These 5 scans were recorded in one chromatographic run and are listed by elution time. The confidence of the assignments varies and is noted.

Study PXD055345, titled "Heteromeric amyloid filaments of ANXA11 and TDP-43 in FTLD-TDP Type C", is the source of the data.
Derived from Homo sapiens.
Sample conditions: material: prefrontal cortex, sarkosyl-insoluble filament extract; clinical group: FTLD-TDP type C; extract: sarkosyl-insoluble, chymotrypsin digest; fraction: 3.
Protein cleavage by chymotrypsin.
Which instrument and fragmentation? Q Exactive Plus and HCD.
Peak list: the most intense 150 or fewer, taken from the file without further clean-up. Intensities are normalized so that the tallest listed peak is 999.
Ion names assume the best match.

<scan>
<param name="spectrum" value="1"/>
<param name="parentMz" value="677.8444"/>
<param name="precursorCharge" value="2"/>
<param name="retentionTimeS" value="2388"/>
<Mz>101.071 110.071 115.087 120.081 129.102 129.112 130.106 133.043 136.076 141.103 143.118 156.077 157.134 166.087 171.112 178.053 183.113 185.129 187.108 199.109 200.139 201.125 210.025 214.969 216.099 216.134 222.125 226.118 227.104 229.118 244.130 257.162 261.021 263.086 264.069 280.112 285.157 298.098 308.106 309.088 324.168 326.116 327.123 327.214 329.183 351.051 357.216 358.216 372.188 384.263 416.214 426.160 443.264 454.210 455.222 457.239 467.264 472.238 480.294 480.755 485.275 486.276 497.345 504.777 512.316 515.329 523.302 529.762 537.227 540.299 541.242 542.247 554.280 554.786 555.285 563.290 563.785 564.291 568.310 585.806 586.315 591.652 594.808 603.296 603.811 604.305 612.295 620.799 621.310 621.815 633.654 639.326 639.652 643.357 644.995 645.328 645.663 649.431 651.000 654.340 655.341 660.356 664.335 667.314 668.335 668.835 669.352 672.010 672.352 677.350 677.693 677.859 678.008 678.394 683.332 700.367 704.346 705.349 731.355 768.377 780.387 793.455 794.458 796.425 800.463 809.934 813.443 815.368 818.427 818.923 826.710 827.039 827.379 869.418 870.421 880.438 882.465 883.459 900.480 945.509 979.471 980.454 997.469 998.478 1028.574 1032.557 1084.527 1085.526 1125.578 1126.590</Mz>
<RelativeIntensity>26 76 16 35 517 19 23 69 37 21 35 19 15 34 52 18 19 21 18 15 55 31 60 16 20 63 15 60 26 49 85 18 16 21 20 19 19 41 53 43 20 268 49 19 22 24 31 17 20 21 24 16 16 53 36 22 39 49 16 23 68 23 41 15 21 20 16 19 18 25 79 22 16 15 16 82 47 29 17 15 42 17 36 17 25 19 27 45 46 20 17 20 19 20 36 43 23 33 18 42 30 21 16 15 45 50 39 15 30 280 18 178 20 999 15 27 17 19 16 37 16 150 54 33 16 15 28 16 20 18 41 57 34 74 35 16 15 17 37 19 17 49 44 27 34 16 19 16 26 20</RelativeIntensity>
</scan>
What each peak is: y1 = 166.087 | y2 = 326.116 | y3 = 454.210 | y4 = 541.242 | y5 = 654.340 | y6 = 768.377 | y7 = 869.418 | y8 = 997.469 | y9 = 1125.578 | y9²⁺ = 563.290 | y10²⁺ = 620.799 | b2 = 229.118 | b3 = 357.216 | b4 = 485.275 | b5 = 586.315 | b6 = 700.367 | b7 = 813.443 | b8 = 900.480 | b9 = 1028.574 | b10²⁺ = 594.808 | y2-H2O = 308.106 | y8-H2O = 979.471 | y8-NH3 = 980.454 | y9-H2O²⁺ = 554.280 | y10-NH3²⁺ = 612.295 | b4-H2O = 467.264 | b5-H2O = 568.310 | b6-NH3 = 683.332 | b7-NH3 = 796.425 | b8-H2O = 882.465 | b8-NH3 = 883.459 | b10-H2O²⁺ = 585.806 | a2 = 201.125 | precursor-H2O²⁺ = 668.335 | precursor-NH3²⁺ = 668.835 | precursor²⁺ = 677.350 | internal TNL = 329.183 | internal DKQ = 372.188 | internal TNLS = 416.214 | internal NLSK = 443.264 | internal QTNL = 457.239 | imm. Q = 101.071 | imm. F = 120.081 | imm. C(cam) = 133.043 | y2 iso1 = 327.123 | b3 iso1 = 358.216 | b4 iso1 = 486.276 | y4 iso1 = 542.247 | y9-H2O²⁺ iso1 = 554.786 | y9-H2O²⁺ iso2 = 555.285 | y5 iso1 = 655.341 | y7 iso1 = 870.421 | y8 iso1 = 998.478 | y9 iso1 = 1126.590
Plausible peptides:
- IDKQTNLSKC(+57.02)F with an M+1 precursor (0.99)
Theoretical neutral mass: 1352.6758 Da; Matched intensity: 35%; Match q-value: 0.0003; Stretches of unproven order: none

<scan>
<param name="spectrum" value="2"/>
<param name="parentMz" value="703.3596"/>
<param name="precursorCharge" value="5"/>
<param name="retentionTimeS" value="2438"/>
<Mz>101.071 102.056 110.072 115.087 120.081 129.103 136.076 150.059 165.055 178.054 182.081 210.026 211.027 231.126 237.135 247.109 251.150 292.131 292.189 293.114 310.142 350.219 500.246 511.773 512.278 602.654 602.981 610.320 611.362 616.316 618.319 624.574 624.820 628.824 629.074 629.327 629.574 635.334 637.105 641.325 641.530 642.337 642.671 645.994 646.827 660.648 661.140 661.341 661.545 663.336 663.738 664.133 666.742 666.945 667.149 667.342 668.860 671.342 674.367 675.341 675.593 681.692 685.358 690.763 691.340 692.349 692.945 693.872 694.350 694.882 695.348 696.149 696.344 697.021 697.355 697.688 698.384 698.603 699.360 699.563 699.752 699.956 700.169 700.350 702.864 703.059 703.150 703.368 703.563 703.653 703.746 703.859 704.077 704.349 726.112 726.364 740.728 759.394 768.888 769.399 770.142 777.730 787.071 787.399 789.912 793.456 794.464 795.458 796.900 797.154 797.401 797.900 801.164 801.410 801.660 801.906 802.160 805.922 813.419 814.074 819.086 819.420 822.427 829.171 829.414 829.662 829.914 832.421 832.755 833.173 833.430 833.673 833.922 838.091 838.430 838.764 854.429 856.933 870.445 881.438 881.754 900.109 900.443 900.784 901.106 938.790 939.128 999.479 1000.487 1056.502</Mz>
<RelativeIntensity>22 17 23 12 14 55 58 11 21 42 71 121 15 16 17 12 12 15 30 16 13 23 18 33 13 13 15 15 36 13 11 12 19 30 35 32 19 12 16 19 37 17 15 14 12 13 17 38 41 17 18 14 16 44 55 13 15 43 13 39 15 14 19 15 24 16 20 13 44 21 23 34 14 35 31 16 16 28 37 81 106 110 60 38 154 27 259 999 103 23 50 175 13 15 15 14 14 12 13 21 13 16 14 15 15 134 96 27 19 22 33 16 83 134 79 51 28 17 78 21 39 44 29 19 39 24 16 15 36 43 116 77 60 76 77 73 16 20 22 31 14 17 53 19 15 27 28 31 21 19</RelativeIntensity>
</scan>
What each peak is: y1 = 182.081 | y2 = 310.142 | y21³⁺ = 819.086 | y22³⁺ = 838.091 | y24³⁺ = 900.109 | b7 = 611.362 | b8 = 698.384 | b9 = 813.419 | b10 = 870.445 | b11 = 999.479 | b11²⁺ = 500.246 | b12 = 1056.502 | y2-NH3 = 293.114 | a2 = 101.071 | precursor-H2O⁵⁺ = 699.360 | precursor-NH3⁵⁺ = 699.563 | imm. E = 102.056 | imm. Y = 136.076 | y21³⁺ iso1 = 819.420 | y22³⁺ iso1 = 838.430 | y22³⁺ iso2 = 838.764 | y24³⁺ iso1 = 900.443 | y24³⁺ iso2 = 900.784 | b11 iso1 = 1000.487
Plausible peptides:
- AGVRGGLSDGEGPPGGRGEAQRRKEREELAQQY with an M+2 precursor (0.60)

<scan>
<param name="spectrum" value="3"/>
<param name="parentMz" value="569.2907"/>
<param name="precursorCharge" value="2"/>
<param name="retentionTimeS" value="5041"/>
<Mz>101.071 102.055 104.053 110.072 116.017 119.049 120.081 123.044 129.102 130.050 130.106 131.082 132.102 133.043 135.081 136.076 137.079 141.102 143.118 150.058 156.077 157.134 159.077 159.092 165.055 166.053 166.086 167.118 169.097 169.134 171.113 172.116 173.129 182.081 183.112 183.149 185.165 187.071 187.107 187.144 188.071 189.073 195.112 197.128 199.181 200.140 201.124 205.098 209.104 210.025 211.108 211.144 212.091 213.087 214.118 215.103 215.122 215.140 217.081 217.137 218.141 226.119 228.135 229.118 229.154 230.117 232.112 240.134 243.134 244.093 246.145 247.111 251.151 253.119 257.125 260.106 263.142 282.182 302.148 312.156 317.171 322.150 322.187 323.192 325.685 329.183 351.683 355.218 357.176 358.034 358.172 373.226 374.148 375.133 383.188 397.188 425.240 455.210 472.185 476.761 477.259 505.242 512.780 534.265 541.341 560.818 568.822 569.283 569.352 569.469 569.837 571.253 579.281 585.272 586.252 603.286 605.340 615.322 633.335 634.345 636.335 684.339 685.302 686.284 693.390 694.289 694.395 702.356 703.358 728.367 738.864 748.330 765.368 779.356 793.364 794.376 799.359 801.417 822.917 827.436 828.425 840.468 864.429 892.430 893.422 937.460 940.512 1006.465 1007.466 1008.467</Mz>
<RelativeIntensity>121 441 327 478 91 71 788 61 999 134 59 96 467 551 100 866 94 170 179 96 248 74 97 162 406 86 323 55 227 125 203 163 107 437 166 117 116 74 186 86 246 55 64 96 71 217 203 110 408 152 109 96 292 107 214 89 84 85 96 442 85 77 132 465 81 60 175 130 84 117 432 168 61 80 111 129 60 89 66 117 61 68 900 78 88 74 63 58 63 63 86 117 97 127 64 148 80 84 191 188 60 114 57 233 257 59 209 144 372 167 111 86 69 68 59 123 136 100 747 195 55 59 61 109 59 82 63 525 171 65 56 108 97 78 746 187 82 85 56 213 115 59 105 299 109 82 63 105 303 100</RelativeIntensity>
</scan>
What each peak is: y1 = 132.102 | y2 = 246.145 | y4 = 505.242 | b2 = 209.104 | b3 = 322.187 | b5 = 534.265 | b6 = 633.335 | b6²⁺ = 317.171 | b7 = 793.364 | b7²⁺ = 397.188 | b8 = 892.430 | b9 = 1006.465 | y2-H2O = 228.135 | y2-NH3 = 229.118 | y7-NH3 = 799.359 | b6-H2O = 615.322 | a6 = 605.340 | a7 = 765.368 | internal PDV = 312.156 | internal C(+57.02)VN = 374.148 | internal DVC(+57.02) = 375.133 | internal LPDV = 425.240 | internal PDVC(+57.02) = 472.185 | internal PDVC(+57.02)V = 571.253 | imm. H = 110.072 | imm. C(cam) = 133.043 | b3 iso1 = 323.192 | b6 iso1 = 634.345
Plausible peptides:
- AHLPDVC(+57.02)VNL (0.99)
Theoretical neutral mass: 1136.5648 Da; Precursor mass error: +1.8 ppm; Matched intensity: 30%; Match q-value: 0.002; Protein: DNA-dependent protein kinase catalytic subunit (PRKDC, P78527); Location: 1393-1402; Protein's organism: Homo sapiens; Cleavage: one end was not made by the enzyme; Stretches of unproven order: A1-H2, P4-D5

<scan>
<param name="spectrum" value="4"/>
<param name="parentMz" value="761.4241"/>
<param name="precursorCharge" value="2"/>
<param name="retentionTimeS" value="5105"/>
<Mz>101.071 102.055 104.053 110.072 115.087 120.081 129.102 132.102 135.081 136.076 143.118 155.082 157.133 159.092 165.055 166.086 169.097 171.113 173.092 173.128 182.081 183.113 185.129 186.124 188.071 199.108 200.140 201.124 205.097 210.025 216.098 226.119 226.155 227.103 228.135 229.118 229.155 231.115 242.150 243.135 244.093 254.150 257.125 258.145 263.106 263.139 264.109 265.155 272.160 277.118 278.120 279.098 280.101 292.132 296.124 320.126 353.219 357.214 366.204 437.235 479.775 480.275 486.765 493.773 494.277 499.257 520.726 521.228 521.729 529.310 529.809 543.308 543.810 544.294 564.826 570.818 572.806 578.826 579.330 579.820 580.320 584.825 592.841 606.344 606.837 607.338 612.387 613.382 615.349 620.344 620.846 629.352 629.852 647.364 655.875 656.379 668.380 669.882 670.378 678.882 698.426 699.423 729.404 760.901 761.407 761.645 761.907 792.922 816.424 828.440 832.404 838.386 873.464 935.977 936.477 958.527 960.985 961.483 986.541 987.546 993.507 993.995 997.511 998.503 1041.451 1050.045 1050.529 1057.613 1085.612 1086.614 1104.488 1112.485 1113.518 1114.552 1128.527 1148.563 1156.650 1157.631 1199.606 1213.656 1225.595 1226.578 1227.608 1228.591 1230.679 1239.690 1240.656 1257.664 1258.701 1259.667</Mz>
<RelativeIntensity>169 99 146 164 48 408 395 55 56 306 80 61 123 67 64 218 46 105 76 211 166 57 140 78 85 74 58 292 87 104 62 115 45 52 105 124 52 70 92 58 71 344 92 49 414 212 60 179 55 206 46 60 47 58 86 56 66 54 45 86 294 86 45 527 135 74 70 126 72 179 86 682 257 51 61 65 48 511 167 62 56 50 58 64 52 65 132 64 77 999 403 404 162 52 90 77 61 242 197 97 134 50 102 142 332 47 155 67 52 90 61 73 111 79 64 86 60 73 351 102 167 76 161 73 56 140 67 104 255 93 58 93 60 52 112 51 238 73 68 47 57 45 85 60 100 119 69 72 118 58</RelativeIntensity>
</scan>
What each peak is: y1 = 166.086 | y2 = 265.155 | y3 = 366.204 | y4 = 437.235 | b2 = 186.124 | b6 = 543.308 | b8 = 729.404 | b9 = 816.424 | b10 = 873.464 | b11 = 986.541 | b11²⁺ = 493.773 | b12 = 1085.612 | b13 = 1156.650 | b13²⁺ = 578.826 | b14²⁺ = 629.352 | b15²⁺ = 678.882 | b2-NH3 = 169.097 | b3-NH3 = 226.119 | b14-H2O = 1239.690 | b14-NH3 = 1240.656 | b14-H2O²⁺ = 620.344 | b15-H2O²⁺ = 669.882 | a12 = 1057.613 | internal VAT-H2O = 254.150 | internal SGI = 258.145 | internal VAT = 272.160 | internal VSGI = 357.214 | imm. F = 120.081 | b11²⁺ iso1 = 494.277 | b13²⁺ iso1 = 579.330 | b14-H2O²⁺ iso1 = 620.846 | b14²⁺ iso1 = 629.852 | b15-H2O²⁺ iso1 = 670.378 | b11 iso1 = 987.546 | b12 iso1 = 1086.614
Plausible peptides:
- GKGGRSSVSGIVATVF (0.98)
Theoretical neutral mass: 1520.8311 Da; Precursor mass error: +1.7 ppm; Matched intensity: 41%; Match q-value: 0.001; Protein: NADH dehydrogenase [ubiquinone] 1 alpha subcomplex subunit 9, mitochondrial (NDUFA9, Q16795); Location: 44-59; Protein's organism: Homo sapiens; Cleavage: one end was not made by the enzyme; Stretches of unproven order: G1-K2, G3-S6, S7-V8

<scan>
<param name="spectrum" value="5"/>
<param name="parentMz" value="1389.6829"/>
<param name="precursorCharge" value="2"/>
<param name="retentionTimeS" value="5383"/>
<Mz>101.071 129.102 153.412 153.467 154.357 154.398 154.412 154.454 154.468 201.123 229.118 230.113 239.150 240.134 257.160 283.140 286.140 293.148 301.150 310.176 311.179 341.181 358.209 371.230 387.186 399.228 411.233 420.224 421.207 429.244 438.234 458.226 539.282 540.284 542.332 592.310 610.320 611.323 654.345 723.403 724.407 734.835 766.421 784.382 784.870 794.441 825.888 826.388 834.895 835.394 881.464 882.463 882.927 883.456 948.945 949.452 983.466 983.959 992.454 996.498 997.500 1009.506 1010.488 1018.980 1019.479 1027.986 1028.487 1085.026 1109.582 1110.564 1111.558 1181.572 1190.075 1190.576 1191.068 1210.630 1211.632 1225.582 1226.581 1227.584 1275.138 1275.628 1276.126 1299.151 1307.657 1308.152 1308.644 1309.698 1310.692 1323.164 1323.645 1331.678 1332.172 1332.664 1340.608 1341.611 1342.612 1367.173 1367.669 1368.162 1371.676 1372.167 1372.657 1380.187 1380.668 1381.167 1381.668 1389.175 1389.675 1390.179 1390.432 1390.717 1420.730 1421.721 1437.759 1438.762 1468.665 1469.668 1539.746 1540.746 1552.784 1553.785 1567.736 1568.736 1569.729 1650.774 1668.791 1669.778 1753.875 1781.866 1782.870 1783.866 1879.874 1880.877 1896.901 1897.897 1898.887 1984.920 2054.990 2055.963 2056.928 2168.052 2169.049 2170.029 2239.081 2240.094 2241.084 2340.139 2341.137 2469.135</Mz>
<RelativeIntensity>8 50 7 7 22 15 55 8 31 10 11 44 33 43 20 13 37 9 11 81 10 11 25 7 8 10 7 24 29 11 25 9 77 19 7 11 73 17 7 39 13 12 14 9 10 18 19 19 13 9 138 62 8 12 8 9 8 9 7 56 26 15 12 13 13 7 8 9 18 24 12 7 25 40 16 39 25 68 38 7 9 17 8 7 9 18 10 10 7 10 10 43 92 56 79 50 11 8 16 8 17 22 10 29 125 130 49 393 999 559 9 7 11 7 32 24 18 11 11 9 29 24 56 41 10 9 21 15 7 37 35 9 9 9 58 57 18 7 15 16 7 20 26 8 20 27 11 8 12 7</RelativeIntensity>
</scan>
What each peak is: y2 = 310.176 | y3 = 438.234 | y4 = 539.282 | y6 = 723.403 | y7 = 794.441 | y9 = 996.498 | y10 = 1109.582 | y11 = 1210.630 | y12 = 1309.698 | y13 = 1437.759 | y14 = 1552.784 | y21²⁺ = 1190.075 | y23²⁺ = 1275.138 | y24²⁺ = 1331.678 | b2 = 229.118 | b3 = 286.140 | b4 = 399.228 | b6 = 610.320 | b7 = 766.421 | b9 = 1009.506 | b10 = 1110.564 | b11 = 1225.582 | b12 = 1340.608 | b13 = 1468.665 | b13²⁺ = 734.835 | b14 = 1567.736 | b15 = 1668.791 | b15²⁺ = 834.895 | b16 = 1781.866 | b17 = 1896.901 | b17²⁺ = 948.945 | b19²⁺ = 1027.986 | b20 = 2168.052 | b21 = 2239.081 | b22 = 2340.139 | y2-NH3 = 293.148 | y3-H2O = 420.224 | y3-NH3 = 421.207 | y13-NH3 = 1420.730 | y21-NH3²⁺ = 1181.572 | y24-NH3²⁺ = 1323.164 | b6-H2O = 592.310 | b15-H2O = 1650.774 | b15-H2O²⁺ = 825.888 | b16-NH3²⁺ = 882.927 | b17-NH3 = 1879.874 | b18-H2O²⁺ = 983.466 | b19-H2O²⁺ = 1018.980 | a2 = 201.123 | a4 = 371.230 | a14 = 1539.746 | a16 = 1753.875 | precursor-H2O²⁺ = 1380.187 | precursor-NH3²⁺ = 1380.668 | precursor²⁺ = 1389.175 | internal QT = 230.113 | internal QK = 257.160 | internal ATQ-H2O = 283.140 | internal ATQ = 301.150 | internal TQK = 358.209 | internal IDSA = 387.186 | internal ATQK = 429.244 | imm. Q = 101.071 | y2 iso1 = 311.179 | y4 iso1 = 540.284 | b6 iso1 = 611.323 | y6 iso1 = 724.407 | b15-H2O²⁺ iso1 = 826.388 | b15²⁺ iso1 = 835.394 | b17²⁺ iso1 = 949.452 | y9 iso1 = 997.500 | b19-H2O²⁺ iso1 = 1019.479 | b19²⁺ iso1 = 1028.487 | b10 iso1 = 1111.558 | y21²⁺ iso1 = 1190.576 | y21²⁺ iso2 = 1191.068 | y11 iso1 = 1211.632 | b11 iso1 = 1226.581 | b11 iso2 = 1227.584 | y12 iso1 = 1310.692 | y24²⁺ iso1 = 1332.172 | y24²⁺ iso2 = 1332.664 | b12 iso1 = 1341.611 | b12 iso2 = 1342.612 | precursor-NH3²⁺ iso1 = 1381.167 | precursor-NH3²⁺ iso2 = 1381.668 | precursor²⁺ iso1 = 1389.675 | precursor²⁺ iso2 = 1390.179 | y13-NH3 iso1 = 1421.721 | y13 iso1 = 1438.762 | b13 iso1 = 1469.668 | a14 iso1 = 1540.746 | y14 iso1 = 1553.785 | b14 iso1 = 1568.736 | b14 iso2 = 1569.729 | b16 iso1 = 1782.870 | b16 iso2 = 1783.866 | b17-NH3 iso1 = 1880.877 | b17 iso1 = 1897.897 | b17 iso2 = 1898.887 | b20 iso1 = 2169.049 | b21 iso1 = 2240.094 | b21 iso2 = 2241.084 | b22 iso1 = 2341.137
Plausible peptides:
- DLGLPNRDQTDDQVTIDSALATQKY with an M+1 precursor (0.95)
Theoretical neutral mass: 2776.3515 Da; Matched intensity: 85%; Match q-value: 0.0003; Protein: Isocitrate dehydrogenase [NADP], mitochondrial (IDH2, P48735); Location: 83-107; Protein's organism: Homo sapiens; Stretches of unproven order: P5-N6, D8-Q9, K24-Y25